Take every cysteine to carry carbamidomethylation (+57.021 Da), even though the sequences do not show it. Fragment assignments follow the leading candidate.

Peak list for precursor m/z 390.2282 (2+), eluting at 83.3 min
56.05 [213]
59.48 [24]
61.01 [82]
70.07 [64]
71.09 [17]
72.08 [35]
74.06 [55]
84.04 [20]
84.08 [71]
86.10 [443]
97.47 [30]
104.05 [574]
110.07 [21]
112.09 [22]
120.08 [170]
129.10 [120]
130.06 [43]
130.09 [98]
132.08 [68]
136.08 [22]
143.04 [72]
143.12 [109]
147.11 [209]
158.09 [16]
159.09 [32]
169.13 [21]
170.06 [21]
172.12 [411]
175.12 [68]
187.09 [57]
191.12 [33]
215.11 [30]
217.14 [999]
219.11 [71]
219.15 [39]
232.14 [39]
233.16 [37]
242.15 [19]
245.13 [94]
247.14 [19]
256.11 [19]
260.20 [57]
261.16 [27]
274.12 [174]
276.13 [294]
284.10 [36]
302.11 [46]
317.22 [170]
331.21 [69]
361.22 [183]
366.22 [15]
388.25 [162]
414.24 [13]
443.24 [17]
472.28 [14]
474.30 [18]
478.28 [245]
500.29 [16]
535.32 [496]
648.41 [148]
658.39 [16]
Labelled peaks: 84.08 (imm(K-17)) | 86.10 (imm(L/I)) | 104.05 (imm(M)) | 120.08 (imm(F)) | 129.10 (y1-18) | 130.09 (y1-17) | 147.11 (y1) | 191.12 (internal FA-28) | 217.14 (a2) | 219.11 (internal FA) | 233.16 (internal IF-28) | 242.15 (internal AGI) | 245.13 (b2) | 260.20 (y2) | 261.16 (internal IF) | 276.13 (internal FAG) | 317.22 (y3) | 388.25 (y4) | 535.32 (y5) | 648.41 (y6)
Sequences that fit:
1. MIFAGIK	99%
Mods: none | Molecular formula: C37H62N8O8S | Mass error: +0.9 ppm | Intensity explained: 63% | Measured neutral mass: 778.442 Da

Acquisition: This sample is of Mus musculus origin. The sample was digested using trypsin. Instrument used: Q Exactive Plus. Fragmentation used: HCD.